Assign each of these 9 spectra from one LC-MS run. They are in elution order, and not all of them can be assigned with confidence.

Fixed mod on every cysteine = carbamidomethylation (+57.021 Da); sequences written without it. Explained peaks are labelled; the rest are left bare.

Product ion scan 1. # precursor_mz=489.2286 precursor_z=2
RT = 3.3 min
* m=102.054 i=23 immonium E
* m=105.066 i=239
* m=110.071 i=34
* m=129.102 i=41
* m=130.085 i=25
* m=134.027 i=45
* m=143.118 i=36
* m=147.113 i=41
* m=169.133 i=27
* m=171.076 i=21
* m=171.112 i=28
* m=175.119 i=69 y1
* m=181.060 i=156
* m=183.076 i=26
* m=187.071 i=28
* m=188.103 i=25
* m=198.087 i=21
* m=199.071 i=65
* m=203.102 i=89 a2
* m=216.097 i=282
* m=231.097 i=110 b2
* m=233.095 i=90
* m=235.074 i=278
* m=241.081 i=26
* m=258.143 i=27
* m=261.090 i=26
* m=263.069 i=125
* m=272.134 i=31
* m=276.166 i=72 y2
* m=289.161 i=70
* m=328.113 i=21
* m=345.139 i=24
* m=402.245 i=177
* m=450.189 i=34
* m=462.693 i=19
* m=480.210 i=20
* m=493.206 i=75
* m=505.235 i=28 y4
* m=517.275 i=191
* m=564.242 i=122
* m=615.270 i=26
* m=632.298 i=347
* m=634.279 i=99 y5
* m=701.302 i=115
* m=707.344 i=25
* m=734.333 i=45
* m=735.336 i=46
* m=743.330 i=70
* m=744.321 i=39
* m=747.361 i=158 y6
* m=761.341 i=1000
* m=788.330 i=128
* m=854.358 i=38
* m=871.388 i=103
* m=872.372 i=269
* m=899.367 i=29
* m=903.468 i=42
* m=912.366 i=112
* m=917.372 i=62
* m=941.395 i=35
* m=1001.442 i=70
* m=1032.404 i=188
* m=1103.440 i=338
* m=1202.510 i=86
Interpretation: TEIENDTR
Assignment confidence: 80%
Other contenders: nothing close

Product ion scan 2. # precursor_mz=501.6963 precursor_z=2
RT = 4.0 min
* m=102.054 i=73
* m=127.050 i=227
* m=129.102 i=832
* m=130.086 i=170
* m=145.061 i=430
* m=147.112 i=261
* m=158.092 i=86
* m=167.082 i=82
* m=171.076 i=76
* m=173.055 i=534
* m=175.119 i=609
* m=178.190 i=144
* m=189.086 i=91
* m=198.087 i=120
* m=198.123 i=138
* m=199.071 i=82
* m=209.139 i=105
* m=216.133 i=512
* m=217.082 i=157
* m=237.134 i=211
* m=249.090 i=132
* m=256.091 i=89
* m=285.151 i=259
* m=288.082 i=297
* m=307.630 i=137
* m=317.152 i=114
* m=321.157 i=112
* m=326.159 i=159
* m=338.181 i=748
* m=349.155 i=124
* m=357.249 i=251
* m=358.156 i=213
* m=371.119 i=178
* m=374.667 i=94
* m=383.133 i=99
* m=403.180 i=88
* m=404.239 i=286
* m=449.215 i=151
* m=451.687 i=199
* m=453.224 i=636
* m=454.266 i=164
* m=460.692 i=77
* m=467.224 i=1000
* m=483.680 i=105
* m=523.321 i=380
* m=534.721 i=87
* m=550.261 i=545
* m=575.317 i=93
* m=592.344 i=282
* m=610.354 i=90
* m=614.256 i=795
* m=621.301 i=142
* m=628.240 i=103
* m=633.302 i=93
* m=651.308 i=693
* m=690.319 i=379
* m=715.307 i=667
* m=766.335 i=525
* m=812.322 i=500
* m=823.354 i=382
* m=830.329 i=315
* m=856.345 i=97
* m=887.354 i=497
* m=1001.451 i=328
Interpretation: unidentified

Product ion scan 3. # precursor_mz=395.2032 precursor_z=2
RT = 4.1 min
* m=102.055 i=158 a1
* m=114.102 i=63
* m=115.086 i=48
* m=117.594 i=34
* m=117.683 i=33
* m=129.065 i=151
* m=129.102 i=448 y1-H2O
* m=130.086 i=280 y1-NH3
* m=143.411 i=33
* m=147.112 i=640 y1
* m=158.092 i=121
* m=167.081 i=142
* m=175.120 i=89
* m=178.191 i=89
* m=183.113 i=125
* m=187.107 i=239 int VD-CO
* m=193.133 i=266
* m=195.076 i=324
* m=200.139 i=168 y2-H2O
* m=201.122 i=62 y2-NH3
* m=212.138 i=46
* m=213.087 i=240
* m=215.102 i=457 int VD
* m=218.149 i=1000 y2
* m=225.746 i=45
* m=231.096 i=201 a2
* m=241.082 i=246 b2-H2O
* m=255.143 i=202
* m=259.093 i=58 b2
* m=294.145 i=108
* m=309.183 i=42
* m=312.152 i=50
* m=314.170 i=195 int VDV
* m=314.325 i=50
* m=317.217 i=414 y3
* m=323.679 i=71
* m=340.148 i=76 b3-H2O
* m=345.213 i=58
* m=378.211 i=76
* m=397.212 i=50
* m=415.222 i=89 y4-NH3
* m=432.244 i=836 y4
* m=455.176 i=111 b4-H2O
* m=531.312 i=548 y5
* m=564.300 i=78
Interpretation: EEVDVAK
Assignment confidence: 98%
Other contenders: nothing close
Mass error: +0.3 ppm
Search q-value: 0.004

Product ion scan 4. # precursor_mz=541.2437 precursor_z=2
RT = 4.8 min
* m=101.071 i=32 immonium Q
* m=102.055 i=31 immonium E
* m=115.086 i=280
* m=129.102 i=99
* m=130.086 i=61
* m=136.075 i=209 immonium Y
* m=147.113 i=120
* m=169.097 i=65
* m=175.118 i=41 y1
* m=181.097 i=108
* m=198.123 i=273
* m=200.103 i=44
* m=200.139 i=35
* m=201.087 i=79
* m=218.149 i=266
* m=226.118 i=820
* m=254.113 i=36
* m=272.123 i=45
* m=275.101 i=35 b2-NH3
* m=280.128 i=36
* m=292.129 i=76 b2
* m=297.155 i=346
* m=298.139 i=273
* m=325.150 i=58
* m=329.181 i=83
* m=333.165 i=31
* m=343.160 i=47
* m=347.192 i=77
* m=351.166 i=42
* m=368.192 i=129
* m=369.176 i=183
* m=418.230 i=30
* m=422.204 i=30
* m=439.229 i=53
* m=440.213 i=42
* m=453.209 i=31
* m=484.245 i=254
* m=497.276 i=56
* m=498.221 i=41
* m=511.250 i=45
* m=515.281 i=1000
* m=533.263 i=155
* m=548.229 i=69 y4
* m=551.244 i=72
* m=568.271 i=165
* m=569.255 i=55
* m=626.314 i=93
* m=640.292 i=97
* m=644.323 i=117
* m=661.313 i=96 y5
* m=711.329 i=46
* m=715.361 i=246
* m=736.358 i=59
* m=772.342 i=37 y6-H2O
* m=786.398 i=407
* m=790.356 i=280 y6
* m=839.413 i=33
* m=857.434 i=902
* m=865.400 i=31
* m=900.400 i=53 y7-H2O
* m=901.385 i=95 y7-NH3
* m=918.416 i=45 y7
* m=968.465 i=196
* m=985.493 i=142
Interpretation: YQEIEEDR
Assignment confidence: 85%
Other contenders: nothing close
Mass error: +0.4 ppm
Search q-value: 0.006

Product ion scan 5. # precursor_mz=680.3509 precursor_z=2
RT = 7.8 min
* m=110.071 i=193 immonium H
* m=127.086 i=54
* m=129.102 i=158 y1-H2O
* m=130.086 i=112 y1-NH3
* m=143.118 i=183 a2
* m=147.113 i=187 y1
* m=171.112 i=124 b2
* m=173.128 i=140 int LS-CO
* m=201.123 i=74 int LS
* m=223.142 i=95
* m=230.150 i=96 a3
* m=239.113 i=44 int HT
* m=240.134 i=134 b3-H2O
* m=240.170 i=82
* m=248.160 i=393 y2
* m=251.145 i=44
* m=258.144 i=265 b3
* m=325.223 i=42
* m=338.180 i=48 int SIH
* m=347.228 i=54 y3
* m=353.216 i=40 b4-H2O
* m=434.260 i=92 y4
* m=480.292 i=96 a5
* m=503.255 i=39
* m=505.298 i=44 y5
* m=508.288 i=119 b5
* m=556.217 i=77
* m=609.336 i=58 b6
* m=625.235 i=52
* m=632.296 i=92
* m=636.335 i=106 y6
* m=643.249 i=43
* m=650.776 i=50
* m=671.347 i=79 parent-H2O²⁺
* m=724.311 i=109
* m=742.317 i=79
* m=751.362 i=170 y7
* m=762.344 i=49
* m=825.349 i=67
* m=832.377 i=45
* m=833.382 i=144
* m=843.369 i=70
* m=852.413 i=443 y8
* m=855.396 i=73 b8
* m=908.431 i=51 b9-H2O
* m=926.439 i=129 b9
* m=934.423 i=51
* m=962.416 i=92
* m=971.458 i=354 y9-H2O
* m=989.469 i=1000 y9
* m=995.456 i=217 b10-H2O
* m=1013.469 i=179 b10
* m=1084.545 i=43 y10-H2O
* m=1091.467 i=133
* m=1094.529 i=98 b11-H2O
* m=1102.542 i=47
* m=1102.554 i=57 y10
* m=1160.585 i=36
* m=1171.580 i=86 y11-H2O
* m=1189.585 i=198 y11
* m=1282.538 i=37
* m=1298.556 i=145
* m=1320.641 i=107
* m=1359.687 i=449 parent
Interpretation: GLSIHTDMASVTK
Assignment confidence: 99%
Other contenders: nothing close
Mass error: +0.6 ppm
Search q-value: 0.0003

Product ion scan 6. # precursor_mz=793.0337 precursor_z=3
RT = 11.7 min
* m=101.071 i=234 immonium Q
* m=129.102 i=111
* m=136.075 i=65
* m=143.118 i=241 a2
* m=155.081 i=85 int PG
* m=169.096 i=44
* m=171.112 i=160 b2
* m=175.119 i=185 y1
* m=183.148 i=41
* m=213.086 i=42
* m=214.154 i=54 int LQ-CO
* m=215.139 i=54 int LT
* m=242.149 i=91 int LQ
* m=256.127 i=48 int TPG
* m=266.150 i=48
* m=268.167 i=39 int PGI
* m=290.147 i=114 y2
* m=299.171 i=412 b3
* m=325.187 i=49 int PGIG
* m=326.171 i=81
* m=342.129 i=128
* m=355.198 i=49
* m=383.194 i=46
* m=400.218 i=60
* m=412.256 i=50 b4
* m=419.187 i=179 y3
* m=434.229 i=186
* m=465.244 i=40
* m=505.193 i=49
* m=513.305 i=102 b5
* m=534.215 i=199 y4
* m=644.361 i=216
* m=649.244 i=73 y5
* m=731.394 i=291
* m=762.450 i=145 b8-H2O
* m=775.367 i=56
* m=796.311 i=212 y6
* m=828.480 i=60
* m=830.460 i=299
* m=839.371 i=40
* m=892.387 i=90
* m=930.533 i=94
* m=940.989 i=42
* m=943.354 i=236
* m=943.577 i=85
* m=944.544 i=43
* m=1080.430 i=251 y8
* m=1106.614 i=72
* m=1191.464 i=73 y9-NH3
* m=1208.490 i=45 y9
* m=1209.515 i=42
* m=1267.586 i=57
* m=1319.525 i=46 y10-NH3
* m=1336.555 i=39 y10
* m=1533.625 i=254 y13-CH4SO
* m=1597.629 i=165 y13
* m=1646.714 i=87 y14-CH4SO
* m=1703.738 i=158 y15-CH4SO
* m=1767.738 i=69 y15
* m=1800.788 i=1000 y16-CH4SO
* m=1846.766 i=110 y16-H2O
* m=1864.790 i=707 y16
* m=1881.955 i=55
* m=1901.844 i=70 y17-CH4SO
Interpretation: GLQLTPGIGGM(ox)QQHFFDDEDR
Assignment confidence: 99%
Other contenders: nothing close
Mass error: -0.5 ppm
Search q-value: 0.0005

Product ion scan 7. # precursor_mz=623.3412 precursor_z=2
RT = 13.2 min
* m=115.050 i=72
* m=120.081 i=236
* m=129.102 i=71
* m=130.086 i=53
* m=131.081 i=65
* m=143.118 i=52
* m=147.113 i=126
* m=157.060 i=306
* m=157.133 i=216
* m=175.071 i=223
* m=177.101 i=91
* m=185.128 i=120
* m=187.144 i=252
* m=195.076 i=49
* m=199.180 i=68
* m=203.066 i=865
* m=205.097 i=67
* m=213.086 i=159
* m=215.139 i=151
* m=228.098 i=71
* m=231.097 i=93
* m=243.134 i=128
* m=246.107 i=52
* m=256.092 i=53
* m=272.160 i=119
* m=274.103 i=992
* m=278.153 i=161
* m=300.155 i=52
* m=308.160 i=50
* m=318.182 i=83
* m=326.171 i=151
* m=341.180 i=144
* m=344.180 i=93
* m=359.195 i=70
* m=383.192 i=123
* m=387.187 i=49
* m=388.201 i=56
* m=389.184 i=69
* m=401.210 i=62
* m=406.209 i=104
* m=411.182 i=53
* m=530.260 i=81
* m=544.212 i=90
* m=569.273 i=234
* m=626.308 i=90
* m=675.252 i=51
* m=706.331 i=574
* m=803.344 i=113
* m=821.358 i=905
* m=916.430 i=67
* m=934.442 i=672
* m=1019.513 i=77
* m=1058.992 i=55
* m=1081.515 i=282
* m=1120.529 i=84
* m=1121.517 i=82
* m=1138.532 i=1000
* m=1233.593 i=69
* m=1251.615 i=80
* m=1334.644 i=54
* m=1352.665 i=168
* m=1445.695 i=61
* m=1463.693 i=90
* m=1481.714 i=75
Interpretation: unknown

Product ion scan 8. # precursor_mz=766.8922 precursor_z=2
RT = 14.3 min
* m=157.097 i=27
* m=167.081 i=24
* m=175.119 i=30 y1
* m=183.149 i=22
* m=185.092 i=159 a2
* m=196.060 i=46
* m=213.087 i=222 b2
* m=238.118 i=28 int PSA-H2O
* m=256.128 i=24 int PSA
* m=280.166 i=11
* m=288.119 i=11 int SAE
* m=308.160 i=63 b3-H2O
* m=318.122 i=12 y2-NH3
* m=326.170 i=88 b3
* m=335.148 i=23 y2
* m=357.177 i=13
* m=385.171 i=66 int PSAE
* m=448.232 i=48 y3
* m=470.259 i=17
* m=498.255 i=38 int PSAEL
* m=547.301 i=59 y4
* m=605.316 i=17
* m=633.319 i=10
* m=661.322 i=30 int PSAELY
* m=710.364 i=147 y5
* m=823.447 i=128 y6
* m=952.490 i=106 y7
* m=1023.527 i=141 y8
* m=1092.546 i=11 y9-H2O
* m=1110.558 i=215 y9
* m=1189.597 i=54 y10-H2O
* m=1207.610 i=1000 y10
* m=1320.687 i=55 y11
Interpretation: DPLPSAELYVLCR
Assignment confidence: 99%
Other contenders: nothing close
Mass error: -0.4 ppm
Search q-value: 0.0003

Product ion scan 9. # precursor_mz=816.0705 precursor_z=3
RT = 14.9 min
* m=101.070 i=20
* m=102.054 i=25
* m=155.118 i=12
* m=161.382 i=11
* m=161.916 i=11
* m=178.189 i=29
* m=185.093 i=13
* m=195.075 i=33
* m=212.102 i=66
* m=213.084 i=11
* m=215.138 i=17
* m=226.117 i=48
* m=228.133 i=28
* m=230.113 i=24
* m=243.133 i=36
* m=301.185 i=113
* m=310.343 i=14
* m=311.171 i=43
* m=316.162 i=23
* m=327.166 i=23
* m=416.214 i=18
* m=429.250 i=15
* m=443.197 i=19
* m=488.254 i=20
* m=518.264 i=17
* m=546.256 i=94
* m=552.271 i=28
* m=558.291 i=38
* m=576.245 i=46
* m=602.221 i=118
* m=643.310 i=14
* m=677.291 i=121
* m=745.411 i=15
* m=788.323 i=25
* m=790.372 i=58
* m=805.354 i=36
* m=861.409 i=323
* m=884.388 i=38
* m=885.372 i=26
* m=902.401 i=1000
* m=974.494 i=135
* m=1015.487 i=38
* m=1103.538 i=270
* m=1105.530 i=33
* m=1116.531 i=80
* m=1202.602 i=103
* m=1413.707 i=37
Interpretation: not identified

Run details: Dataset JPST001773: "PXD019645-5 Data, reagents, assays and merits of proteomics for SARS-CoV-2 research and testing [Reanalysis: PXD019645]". Protease: trypsin. The instrument was Orbitrap Fusion Lumos.